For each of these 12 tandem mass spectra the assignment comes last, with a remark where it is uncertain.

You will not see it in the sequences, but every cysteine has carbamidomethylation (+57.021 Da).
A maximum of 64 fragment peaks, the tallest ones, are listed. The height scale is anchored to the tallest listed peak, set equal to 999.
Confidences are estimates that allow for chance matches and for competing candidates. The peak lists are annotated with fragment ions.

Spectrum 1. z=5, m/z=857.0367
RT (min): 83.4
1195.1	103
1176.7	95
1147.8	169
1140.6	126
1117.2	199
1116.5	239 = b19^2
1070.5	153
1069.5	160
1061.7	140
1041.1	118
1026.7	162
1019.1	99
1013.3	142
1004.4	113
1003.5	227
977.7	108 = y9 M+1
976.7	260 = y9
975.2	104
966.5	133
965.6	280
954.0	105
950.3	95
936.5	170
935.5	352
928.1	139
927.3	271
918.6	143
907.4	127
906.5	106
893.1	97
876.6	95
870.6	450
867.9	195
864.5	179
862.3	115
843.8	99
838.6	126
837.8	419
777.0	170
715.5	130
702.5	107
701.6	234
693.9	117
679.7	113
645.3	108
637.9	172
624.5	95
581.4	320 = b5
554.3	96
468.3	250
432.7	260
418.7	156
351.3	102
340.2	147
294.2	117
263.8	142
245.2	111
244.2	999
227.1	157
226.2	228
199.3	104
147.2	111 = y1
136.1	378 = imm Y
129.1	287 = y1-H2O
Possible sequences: {"KILPEEEEYALSGWNLNNMPVLEQSVLAHINVDISGMK": "45%"}

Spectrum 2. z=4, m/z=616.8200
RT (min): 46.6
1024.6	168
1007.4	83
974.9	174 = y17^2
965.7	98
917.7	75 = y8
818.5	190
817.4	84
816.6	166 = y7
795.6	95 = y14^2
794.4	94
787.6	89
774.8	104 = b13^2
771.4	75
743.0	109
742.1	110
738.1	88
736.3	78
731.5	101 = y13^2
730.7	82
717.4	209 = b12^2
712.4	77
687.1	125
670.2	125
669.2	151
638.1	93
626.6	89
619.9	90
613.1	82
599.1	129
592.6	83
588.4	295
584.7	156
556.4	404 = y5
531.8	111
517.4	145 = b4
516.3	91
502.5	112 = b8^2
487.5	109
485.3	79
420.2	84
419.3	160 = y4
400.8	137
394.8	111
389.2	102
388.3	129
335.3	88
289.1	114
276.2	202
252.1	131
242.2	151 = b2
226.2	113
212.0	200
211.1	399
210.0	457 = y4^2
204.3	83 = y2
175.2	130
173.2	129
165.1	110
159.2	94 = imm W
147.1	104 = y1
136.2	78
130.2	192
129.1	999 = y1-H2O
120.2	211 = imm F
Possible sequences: {"LKFQGWDKTSLENTFIHNTGK": "99%"}

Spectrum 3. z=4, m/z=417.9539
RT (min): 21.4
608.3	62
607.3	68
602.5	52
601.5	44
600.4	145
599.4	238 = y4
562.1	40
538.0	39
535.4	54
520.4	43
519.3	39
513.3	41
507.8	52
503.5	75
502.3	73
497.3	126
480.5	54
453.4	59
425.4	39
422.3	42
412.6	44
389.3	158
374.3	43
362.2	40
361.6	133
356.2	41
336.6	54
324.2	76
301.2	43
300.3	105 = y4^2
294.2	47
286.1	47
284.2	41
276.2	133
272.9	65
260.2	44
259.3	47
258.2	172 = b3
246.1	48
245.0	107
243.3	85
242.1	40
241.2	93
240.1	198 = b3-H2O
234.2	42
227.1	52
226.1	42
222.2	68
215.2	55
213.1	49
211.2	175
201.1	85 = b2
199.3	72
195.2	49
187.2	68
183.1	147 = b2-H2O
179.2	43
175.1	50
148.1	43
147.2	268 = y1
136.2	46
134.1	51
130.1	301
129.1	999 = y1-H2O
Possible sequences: {"EAGDSGPLTELEHWK": "75%"}

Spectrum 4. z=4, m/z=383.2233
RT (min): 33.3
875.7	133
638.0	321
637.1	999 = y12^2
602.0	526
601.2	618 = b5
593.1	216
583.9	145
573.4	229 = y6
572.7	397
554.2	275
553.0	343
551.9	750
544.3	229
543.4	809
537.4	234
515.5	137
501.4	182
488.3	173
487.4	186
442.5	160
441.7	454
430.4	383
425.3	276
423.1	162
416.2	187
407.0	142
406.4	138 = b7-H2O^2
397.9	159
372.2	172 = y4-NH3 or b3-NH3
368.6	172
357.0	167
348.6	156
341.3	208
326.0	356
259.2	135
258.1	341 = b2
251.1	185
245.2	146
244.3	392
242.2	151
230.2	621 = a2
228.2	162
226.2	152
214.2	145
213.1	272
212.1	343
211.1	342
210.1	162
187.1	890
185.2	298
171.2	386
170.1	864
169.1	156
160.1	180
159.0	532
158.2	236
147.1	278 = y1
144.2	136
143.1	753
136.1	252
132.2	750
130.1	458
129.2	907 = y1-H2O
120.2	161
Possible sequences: {"QEMVIEVKAIGGKK": "45%", "NFYKKLELHLPK": "15%"}

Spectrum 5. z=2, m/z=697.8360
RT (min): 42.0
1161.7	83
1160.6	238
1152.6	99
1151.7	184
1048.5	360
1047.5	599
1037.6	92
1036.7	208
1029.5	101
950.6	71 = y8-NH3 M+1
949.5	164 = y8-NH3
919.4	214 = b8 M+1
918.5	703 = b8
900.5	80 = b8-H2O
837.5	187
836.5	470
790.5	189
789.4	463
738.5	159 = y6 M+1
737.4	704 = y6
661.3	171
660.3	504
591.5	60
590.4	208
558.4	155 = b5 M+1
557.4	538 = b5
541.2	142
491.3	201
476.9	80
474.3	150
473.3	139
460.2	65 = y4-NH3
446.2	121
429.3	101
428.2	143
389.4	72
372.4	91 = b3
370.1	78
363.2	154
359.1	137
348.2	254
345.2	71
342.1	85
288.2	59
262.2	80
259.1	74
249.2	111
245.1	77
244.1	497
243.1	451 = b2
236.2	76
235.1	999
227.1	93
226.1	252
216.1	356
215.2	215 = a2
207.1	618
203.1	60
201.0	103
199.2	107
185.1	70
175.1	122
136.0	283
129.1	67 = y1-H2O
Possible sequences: {"IEEGQTLM[Oxidation]ICGK": "60%", "MTDEEIMEKLR": "10%"}

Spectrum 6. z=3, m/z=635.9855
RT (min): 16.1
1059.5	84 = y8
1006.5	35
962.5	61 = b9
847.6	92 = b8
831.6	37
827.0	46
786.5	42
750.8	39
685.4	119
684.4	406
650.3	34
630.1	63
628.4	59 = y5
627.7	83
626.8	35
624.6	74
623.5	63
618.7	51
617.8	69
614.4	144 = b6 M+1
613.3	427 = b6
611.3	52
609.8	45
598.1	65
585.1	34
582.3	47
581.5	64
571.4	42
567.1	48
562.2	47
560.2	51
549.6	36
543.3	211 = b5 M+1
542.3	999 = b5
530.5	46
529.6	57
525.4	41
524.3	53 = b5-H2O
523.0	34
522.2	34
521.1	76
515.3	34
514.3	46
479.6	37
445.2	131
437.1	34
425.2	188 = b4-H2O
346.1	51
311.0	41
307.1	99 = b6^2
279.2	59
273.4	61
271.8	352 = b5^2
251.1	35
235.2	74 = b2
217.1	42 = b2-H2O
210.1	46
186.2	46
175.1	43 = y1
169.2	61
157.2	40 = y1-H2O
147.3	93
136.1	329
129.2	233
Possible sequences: {"FSHAVAFSDCREKVPR": "99%"}

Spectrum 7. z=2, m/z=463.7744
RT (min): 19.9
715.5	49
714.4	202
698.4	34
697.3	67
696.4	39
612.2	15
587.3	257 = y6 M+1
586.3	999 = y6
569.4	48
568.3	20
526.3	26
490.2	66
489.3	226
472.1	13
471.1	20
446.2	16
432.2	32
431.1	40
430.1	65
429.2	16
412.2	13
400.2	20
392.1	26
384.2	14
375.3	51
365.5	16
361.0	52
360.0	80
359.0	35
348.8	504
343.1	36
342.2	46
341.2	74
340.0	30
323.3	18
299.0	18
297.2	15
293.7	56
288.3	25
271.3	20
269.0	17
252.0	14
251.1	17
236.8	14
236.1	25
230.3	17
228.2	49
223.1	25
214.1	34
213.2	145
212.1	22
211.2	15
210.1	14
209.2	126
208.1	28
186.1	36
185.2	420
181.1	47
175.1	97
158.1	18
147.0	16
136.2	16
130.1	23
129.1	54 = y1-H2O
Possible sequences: {"KIVASSHGK": "80%", "TQKPLSPR": "5%"}

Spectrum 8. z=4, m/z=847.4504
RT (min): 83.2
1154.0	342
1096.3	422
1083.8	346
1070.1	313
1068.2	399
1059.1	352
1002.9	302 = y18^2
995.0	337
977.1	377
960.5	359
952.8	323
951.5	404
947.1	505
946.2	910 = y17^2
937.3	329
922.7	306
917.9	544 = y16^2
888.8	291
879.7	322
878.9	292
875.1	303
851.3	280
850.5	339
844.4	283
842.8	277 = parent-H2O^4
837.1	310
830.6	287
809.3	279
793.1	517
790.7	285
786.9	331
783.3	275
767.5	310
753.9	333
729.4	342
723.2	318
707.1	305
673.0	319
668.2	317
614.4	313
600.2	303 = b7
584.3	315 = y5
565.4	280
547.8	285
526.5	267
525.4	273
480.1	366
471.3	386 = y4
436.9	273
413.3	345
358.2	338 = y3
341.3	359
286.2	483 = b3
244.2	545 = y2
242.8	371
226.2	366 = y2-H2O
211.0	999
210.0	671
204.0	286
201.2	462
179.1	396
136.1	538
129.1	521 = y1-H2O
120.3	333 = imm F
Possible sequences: {"LATLGGSQALGLDGEIGNFEVGKEFDAILINPK": "90%"}

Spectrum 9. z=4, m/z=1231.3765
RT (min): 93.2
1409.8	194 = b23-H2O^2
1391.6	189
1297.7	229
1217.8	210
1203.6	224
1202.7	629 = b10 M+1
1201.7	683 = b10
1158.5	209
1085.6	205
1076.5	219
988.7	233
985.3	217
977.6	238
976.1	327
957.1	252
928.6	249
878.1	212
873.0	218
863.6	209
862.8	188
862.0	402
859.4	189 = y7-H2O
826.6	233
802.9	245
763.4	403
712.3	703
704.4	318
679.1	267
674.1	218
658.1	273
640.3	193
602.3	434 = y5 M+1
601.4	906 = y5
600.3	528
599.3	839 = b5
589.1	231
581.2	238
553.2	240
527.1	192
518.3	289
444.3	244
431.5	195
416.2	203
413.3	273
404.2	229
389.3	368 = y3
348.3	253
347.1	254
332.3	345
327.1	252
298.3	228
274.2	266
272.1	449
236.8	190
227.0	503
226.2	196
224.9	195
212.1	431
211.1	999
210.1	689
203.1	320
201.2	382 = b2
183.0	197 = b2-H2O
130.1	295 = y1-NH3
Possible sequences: {"EAIRERYGLLPYWYSLFYHAHVASQPVM[Oxidation]RPLWVEFPDELK": "55%"}

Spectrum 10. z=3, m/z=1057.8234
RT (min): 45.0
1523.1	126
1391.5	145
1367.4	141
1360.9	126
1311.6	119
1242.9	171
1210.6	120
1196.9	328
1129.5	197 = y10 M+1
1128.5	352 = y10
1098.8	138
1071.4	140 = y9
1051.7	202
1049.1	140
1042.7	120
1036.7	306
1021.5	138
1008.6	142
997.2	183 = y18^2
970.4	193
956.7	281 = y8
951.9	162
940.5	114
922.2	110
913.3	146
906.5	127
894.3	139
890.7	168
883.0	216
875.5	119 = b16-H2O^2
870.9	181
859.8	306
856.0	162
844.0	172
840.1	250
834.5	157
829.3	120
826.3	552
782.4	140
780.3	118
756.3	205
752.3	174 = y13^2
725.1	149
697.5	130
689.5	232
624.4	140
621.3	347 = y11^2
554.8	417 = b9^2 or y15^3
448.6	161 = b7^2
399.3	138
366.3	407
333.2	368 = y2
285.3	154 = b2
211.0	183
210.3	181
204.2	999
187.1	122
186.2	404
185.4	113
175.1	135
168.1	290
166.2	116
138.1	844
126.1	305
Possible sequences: {"HFDM[Oxidation]PHDIVASEDGTVYIGDAHTNTVWK": "90%"}

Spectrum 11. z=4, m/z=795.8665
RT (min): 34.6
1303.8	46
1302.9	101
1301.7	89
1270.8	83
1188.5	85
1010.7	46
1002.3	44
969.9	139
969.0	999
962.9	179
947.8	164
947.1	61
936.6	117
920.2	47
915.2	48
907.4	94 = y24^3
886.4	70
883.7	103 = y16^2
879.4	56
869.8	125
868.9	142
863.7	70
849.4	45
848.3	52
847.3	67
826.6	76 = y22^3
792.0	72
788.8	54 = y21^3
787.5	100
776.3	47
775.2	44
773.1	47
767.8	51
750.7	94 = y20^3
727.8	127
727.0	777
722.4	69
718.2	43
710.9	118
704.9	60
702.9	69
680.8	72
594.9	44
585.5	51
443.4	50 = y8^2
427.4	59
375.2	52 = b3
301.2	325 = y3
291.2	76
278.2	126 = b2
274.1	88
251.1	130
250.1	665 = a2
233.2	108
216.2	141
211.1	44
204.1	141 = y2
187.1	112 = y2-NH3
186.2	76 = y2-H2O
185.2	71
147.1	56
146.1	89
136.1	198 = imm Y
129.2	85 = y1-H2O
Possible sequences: {"NYPSLELDKM[Oxidation]AHGYGEESEEERGLEPGK": "98%"}

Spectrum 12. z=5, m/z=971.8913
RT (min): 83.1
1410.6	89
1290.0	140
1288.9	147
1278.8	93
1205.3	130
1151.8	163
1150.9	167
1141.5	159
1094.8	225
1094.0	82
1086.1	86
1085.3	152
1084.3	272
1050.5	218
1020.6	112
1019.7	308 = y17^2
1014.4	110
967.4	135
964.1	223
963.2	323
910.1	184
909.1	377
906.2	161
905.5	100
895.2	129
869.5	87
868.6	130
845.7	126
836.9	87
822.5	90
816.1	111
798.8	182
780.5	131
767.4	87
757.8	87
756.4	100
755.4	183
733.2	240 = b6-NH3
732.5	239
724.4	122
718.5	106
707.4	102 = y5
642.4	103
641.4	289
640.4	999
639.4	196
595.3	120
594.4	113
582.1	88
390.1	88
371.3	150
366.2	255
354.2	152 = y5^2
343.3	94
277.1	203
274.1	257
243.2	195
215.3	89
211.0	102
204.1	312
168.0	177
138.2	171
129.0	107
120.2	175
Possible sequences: {"FGQEQCVQWLHLLSLSVVCCIFITQPLMVCLM[Oxidation]ALGFAWKR": "30%", "FGQEQCVQWLHLLSLSVVCCIFITQPLM[Oxidation]VCLMALGFAWKR": "20%"}

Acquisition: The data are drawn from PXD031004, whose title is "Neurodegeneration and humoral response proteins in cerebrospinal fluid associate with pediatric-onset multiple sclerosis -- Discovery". The specimen is from Homo sapiens. The peptides come from proteins digested with trypsin. Instrument used: Orbitrap Fusion. The fragment scans are low resolution (about ±0.5 m/z).